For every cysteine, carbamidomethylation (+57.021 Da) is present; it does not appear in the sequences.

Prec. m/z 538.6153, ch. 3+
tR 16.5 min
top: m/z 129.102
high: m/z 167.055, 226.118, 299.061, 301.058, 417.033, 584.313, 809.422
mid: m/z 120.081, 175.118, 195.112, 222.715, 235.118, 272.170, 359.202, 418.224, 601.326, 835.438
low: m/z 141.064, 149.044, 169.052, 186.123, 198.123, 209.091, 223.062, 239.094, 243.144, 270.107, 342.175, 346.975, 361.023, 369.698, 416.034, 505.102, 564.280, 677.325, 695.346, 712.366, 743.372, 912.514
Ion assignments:
y(1) 175.118
y(3) 359.202
y(5) 584.313
y(6) 712.366
y(7) 809.422
y(13) 2+ 743.372
b(2) 186.123
b(6) 677.325
y(3)-NH3 342.175
y(6)-NH3 695.346
immonium F 120.081
Likeliest peptide: KGTEFNKPQPQPSR [0.99]
Formula: C70H112N22O22; Monoisotopic mass: 1612.8322 Da; Error: -5.0 ppm; Matched intensity: 30%; Protein's organism: Mus musculus; Observed mass: 1612.824 Da; Residues the ladder does not order: T3-N6, P10-Q11, P12-S13

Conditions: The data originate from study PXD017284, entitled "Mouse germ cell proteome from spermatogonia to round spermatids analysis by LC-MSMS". The sample was prepared from Mus musculus. Recorded for this sample: material: male germ cells; fraction: fraction 3. Digestion enzyme: trypsin. Fragmentation: HCD; instrument: Q Exactive HF.